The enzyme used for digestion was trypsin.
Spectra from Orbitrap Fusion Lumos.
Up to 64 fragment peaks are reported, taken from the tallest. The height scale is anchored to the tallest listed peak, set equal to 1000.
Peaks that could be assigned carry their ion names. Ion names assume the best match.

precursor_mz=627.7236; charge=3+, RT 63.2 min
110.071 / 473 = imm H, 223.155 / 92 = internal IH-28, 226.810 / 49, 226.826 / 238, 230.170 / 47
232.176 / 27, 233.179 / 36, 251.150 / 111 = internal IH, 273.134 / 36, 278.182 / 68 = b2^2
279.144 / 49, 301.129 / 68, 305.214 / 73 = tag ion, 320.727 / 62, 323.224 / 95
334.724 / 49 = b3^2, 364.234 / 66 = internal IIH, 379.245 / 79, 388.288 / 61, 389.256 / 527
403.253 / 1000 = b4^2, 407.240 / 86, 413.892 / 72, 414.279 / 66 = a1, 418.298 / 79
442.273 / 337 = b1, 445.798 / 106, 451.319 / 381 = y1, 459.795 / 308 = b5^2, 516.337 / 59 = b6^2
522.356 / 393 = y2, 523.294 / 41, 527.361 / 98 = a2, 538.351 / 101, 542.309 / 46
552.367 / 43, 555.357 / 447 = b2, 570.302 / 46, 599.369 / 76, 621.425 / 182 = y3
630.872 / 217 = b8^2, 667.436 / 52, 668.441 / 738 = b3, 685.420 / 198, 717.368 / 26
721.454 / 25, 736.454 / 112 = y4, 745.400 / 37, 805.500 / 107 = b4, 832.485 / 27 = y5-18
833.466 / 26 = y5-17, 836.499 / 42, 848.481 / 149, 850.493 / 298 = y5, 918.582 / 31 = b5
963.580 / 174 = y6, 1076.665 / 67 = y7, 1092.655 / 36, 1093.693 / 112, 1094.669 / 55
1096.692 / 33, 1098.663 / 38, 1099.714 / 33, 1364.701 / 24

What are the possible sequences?
(+304.21)-HIIHLINDVAK(+304.21)
Probability: 99%

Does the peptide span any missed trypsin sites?
Count: 0.

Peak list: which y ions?
y1, y2, y3, y4, y5, y6 and y7.

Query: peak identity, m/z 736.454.
The peak at m/z 736.454 is y4: the last 4 residues (DVAK), charge 1+.

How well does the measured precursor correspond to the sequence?
Against the calculated m/z of 627.7237, the error is -0.2 ppm.